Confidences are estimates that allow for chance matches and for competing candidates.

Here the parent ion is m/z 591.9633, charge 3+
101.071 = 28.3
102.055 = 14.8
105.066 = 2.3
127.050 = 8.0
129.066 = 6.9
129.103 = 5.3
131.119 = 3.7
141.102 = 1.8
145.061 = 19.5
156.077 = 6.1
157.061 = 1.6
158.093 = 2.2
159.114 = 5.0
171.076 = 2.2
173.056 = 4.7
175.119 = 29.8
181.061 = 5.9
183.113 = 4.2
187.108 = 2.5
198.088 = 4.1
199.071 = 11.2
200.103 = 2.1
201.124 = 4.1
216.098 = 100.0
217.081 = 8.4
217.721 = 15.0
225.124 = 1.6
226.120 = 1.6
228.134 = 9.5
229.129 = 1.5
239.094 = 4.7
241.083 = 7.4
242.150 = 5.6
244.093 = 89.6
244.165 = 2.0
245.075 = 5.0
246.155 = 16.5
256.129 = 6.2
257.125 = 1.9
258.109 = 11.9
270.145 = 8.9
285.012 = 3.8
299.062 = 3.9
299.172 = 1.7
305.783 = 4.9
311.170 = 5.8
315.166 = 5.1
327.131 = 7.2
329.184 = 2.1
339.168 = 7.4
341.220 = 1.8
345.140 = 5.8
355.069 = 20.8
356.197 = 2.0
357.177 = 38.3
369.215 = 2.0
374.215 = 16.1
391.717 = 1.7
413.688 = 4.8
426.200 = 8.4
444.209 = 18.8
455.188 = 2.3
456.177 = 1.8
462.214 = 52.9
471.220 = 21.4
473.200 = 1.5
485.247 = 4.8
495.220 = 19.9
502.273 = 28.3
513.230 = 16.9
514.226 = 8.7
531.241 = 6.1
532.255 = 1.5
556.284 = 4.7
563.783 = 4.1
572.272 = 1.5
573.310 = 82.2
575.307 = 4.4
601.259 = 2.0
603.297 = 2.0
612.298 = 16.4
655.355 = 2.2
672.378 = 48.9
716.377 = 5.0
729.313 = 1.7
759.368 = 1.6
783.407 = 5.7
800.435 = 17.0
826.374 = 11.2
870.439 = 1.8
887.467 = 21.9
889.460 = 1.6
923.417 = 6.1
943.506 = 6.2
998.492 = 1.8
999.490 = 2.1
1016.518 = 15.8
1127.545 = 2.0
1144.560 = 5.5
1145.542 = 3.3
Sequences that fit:
- [Carbamidomethyl]-DALSSVQESQVAQQAR 0.90
Modified residues: carbamidomethylation on the N-terminus | Formula: C71H120N24O29 | Theoretical neutral mass: 1772.8653 Da | Precursor error: +1.6 ppm | Matched intensity: 71% | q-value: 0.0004 | Protein match: Apolipoprotein C-III (APOC3, P02656) | Residues: 45-60 | Taxon: Homo sapiens | Order not shown by the fragments: none
Assignments: a2 (216.098) | b2 (244.093) | y5 (573.310) | y6 (672.378) | b3 (357.177) | y1 (175.119) | imm(Q) (101.071) | y4 (502.273) | y8 (887.467) | a1 (145.061) | b4 (444.209) | y7 (800.435) | b5-H2O (513.230) | y2 (246.155) | b6-H2O (612.298) | y3 (374.215) | y9 (1016.518) | imm(E) (102.055) | int(QE) (258.109) | int(ES-H2O) (199.071) | int(VQ) (228.134) | int(ES) (217.081) | b4-H2O (426.200) | b3-H2O (339.168) | int(QES-H2O) (327.131) | b5 (531.241) | int(QES) (345.140) | y7-NH3 (783.407) | y10 (1144.560) | int(SVQ) (315.166) | int(SV-CO) (159.114) | y4-NH3 (485.247) | y5-NH3 (556.284) | b1 (173.056) | int(LS-H2O) (183.113) | int(LS) (201.124) | y10-H2O^2+ (563.783) | int(SV) (187.108) | y1-NH3 (158.093) | y6-NH3 (655.355) | a3 (329.184) | y9-NH3 (999.490) | int(AQ) (200.103) | y10-NH3 (1127.545) | int(QQ) (257.125) | y8-NH3 (870.439) | y9-H2O (998.492) | int(QVA) (299.172) | int(QESQ) (473.200) | y2-NH3 (229.129)

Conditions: The biological source of the sample is Homo sapiens. Peptides were produced with trypsin as the protease. Measured on Q Exactive.